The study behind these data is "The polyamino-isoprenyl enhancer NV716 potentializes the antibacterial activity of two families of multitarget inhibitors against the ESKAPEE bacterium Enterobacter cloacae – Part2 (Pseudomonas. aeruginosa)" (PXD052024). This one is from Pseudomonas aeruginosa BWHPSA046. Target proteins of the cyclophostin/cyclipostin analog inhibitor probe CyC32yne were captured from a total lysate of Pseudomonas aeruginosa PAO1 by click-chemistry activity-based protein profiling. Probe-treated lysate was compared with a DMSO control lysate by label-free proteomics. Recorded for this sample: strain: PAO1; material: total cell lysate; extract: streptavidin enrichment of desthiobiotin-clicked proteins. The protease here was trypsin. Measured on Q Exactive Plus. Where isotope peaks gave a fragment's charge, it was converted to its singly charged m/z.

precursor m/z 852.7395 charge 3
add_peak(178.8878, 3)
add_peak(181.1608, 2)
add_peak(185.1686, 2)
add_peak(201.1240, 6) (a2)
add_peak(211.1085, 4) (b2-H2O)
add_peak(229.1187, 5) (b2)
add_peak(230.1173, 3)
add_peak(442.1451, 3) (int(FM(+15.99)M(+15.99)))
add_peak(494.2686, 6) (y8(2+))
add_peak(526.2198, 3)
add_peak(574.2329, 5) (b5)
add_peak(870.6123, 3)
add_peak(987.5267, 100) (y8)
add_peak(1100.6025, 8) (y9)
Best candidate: EVTDEDIVNFM(+15.99)M(+15.99)IPLC(+57.02)LETVR
Estimated confidence: 60%
Observed mass: 2555.197 Da